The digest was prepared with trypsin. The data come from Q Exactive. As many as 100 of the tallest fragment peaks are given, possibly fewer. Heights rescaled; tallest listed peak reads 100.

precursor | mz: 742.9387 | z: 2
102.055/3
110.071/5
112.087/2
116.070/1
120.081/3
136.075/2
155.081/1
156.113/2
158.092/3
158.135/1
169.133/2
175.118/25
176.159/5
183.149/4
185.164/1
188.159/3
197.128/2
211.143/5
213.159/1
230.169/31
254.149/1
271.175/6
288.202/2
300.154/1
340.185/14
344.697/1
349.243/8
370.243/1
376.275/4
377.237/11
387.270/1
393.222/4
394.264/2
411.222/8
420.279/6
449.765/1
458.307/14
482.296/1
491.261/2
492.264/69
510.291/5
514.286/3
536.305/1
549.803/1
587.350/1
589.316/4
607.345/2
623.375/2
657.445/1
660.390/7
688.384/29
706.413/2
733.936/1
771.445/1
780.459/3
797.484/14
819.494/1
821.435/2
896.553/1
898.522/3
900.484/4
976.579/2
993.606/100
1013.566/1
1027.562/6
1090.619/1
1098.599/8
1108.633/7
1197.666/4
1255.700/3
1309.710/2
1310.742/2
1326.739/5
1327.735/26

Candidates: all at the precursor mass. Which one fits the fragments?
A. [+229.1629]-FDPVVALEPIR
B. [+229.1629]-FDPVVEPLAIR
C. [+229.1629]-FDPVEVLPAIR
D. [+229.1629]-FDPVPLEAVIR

Final answer: D, [+229.1629]-FDPVPLEAVIR. For the b and y ions, the match counts are 12 for A, 13 for B, 12 for C and 18 for D.

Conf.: 0.99
What each peak is: 102.055 -> imm(E), 112.087 -> imm(R-NH3), 120.081 -> imm(F), 158.092 -> y1-NH3, 169.133 -> int PV-CO, 175.118 -> y1, 183.149 -> int PL-CO, 185.164 -> int VI-CO, 197.128 -> int PV, 211.143 -> int PL, 213.159 -> int VI, 230.169 -> whole tag, 271.175 -> y2-NH3, 288.202 -> y2, 300.154 -> int EAV, 340.185 -> int PLE, 349.243 -> a1, 370.243 -> y3-NH3, 377.237 -> b1, 387.270 -> y3, 411.222 -> int PLEA, 458.307 -> y4, 492.264 -> b2, 510.291 -> int PLEAV, 536.305 -> int PVPLE, 587.350 -> y5, 589.316 -> b3, 607.345 -> int PVPLEA, 623.375 -> int PLEAVI, 660.390 -> a4, 688.384 -> b4, 733.936 -> prec-H2O++, 780.459 -> y7-NH3, 797.484 -> y7, 896.553 -> y8, 898.522 -> b6, 976.579 -> y9-NH3, 993.606 -> y9, 1027.562 -> b7, 1090.619 -> y10-H2O, 1098.599 -> b8, 1108.633 -> y10, 1197.666 -> b9, 1310.742 -> b10